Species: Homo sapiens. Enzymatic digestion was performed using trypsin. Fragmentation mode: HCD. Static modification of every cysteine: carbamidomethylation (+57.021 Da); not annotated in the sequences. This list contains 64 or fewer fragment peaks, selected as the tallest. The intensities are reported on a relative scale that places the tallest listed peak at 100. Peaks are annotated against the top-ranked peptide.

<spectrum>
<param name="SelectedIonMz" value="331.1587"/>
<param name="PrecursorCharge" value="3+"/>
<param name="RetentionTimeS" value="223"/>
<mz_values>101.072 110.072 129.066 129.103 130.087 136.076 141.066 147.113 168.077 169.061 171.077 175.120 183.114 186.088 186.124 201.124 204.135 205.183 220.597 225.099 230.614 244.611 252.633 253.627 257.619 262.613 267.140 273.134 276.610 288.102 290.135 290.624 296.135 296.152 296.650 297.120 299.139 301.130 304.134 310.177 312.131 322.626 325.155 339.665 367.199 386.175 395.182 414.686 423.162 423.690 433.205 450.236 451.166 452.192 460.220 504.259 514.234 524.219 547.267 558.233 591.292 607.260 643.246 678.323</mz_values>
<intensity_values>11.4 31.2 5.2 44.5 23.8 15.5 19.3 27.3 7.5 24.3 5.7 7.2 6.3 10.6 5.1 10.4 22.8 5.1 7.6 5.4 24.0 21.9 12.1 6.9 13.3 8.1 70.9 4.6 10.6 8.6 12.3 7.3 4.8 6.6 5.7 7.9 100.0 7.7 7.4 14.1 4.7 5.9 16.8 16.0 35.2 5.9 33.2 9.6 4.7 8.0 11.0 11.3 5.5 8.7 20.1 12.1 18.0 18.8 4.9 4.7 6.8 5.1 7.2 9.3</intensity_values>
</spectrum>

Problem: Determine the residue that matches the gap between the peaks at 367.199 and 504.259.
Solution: Measured gap 137.060 versus residue mass 137.059: a match to histidine (H).

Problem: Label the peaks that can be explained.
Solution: {"147.113": "y1+", "204.135": "y2+", "367.199": "y3+", "504.259": "y4+", "252.633": "y4++", "591.292": "y5+", "296.152": "y5++", "678.323": "y6+", "339.665": "y6++", "186.088": "b2+", "129.103": "y1-H2O+", "130.087": "y1-NH3+", "186.124": "y2-H2O+", "395.182": "y7-NH3++", "423.690": "y8-NH3++", "168.077": "b2-H2O+", "169.061": "b2-NH3+", "296.135": "b3-H2O+", "297.120": "b3-NH3+", "607.260": "b6-H2O+", "304.134": "b6-H2O++", "101.072": "a1+", "325.155": "parent-H2O+++", "312.131": "int SSH", "110.072": "imm(H)", "136.076": "imm(Y)"}

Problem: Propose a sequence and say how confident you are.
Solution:
#1 QGQSSHYGK (prob. 0.99)